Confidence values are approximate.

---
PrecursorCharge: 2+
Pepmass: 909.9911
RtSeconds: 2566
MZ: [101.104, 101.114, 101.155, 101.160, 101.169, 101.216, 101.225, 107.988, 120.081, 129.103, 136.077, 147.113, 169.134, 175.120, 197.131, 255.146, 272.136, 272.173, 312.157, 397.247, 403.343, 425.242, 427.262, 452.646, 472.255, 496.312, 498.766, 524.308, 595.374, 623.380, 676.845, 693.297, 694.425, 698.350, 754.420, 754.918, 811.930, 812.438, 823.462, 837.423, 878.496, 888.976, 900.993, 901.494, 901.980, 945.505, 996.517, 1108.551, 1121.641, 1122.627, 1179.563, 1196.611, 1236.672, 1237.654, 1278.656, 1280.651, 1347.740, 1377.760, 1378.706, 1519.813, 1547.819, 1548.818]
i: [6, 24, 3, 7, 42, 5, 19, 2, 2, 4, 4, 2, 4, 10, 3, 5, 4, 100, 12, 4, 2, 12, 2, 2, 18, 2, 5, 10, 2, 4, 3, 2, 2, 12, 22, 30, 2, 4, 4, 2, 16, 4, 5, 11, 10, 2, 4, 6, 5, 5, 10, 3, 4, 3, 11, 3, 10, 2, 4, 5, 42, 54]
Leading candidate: PVDLVVAEAARPEAEPR
Assignment confidence: 99%
Calculated monoisotopic mass: 1817.9636 Da
Error: +2.2 ppm
Cleavages seen: 11 of 16
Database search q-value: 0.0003
From protein: Phosphoglycerate kinase (pgk, A0A1M6C497)
Peptide ends: one end was not made by the enzyme
Stretches of unproven order: P1-V2, A9-R11, P12-E13, A14-E15
Fragment matches: 169.134 = a(2) | 175.120 = y(1) | 197.131 = b(2) | 255.146 = y(2)-NH3 | 272.173 = y(2) | 312.157 = b(3) | 397.247 = a(4) | 425.242 = b(4) | 472.255 = y(4) | 498.766 = y(9)++ | 524.308 = b(5) | 623.380 = b(6) | 694.425 = b(7) | 698.350 = y(6) | 754.420 = y(14)++ | 754.918 = y(14)++ 13C | 811.930 = y(15)++ | 812.438 = y(15)++ 13C | 823.462 = b(8) | 837.423 = y(7)-NH3 | 900.993 = prec-H2O++ | 996.517 = y(9) | 1108.551 = y(10)-NH3 | 1121.641 = b(11) | 1196.611 = y(11) | 1278.656 = y(12)-NH3 | 1347.740 = b(13) | 1519.813 = a(15) | 1547.819 = b(15) | 1548.818 = b(15) 13C

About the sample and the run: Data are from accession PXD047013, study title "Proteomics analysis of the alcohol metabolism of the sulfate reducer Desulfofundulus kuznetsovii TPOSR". The sample was sourced from Desulfofundulus sp. TPOSR. Experimental condition: strain: TPOSR (DSM 110707); genome: GCF_011393055.1; material: cells; treatment: lactate (20 mM) as electron donor; time: mid-exponential phase. The digesting enzyme was trypsin. Setup: Orbitrap Exploris 480, HCD.